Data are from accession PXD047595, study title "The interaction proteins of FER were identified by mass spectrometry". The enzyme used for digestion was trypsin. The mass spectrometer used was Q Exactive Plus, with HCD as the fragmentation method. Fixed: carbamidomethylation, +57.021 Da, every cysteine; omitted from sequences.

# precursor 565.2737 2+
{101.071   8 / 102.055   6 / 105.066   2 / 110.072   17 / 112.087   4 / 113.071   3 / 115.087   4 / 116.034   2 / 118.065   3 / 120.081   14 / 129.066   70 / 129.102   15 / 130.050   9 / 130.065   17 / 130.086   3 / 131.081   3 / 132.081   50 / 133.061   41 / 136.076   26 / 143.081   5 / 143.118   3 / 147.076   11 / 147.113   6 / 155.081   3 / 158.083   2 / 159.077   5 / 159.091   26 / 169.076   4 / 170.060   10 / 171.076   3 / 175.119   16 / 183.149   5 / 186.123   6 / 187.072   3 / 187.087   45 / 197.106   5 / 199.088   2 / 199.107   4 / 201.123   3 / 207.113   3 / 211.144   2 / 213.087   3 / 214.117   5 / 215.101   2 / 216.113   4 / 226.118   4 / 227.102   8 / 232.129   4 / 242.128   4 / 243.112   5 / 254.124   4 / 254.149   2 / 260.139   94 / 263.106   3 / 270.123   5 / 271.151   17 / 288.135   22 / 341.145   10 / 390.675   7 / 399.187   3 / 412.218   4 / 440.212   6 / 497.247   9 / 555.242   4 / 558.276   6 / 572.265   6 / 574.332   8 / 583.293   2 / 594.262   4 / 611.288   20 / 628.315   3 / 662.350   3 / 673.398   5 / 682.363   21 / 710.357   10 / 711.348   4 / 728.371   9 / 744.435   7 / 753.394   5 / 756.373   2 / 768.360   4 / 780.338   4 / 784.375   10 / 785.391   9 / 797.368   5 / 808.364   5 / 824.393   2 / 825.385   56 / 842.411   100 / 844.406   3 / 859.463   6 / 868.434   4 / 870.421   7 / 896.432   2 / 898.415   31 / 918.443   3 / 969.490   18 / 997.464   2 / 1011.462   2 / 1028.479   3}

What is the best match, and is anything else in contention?
- TWGGRPENVN (prob. 99%)

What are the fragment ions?
102.055 (Imm-E); 112.087 (Imm-R-NH3); 116.034 (y1-NH3); 133.061 (y1); 159.091 (Imm-W); 199.107 (int(PE-CO)); 214.117 (y2-H2O); 215.101 (y2-NH3); 227.102 (int(PE)); 232.129 (y2); 260.139 (a2); 270.123 (b2-H2O); 271.151 (int(GGR)); 288.135 (b2); 341.145 (int(PEN)); 440.212 (int(PENV)); 497.247 (int(RPEN)); 555.242 (y5-NH3); 558.276 (b5); 572.265 (y5); 710.357 (y6-H2O); 711.348 (y6-NH3); 728.371 (y6); 756.373 (a7); 768.360 (y7-NH3); 784.375 (b7); 785.391 (y7); 824.393 (y8-H2O); 825.385 (y8-NH3); 842.411 (y8); 870.421 (a8); 898.415 (b8); 1011.462 (y9-NH3); 1028.479 (y9)

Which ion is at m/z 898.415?
The annotation at m/z 898.415 is b8, which stands for the first 8 residues (TWGGRPEN), charge 1+.

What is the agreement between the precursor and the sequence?
Since the calculated m/z is 565.2729, the error works out to +1.4 ppm.

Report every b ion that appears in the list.
b2, b5, b7 and b8.